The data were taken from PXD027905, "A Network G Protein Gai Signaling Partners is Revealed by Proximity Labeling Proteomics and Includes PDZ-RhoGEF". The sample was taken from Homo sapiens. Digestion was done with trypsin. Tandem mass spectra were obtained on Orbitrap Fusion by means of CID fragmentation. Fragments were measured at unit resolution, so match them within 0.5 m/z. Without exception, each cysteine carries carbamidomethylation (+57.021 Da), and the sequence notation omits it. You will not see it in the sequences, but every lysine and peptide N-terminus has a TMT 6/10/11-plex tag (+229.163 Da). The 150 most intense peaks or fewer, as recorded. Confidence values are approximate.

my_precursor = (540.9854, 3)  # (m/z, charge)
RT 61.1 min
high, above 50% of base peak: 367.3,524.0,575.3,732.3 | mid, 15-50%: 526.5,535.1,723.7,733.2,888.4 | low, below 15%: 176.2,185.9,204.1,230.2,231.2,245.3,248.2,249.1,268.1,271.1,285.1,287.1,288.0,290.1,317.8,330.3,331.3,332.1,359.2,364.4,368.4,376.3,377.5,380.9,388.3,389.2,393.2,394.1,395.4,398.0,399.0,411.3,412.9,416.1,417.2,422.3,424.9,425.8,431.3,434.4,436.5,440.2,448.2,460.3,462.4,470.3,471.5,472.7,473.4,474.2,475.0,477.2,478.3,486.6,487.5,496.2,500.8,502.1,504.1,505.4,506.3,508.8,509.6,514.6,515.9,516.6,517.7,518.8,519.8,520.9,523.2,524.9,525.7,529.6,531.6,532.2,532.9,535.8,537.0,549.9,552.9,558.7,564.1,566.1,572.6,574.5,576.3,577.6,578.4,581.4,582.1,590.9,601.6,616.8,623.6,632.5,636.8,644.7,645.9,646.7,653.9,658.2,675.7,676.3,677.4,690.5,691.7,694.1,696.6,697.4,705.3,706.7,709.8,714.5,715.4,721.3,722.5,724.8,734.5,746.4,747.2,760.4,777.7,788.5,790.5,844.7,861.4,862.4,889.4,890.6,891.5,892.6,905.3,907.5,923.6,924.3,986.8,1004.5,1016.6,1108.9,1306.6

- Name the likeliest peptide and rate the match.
  TEDTPDKK [0.99]

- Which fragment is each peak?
  - y2²⁺, 367.3
- y1, 376.3
- b2, 460.3
- y4²⁺, 473.4
- y5²⁺, 524.0
- precursor-H2O³⁺, 535.1
- b3, 575.3
- b3 iso1, 576.3
- y6²⁺, 581.4
- b7²⁺, 623.6
- y7²⁺, 645.9
- b4, 676.3
- b6, 888.4
- b6 iso1, 889.4

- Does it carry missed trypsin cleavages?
  The missed-cleavage count is 1, with no cut after K7.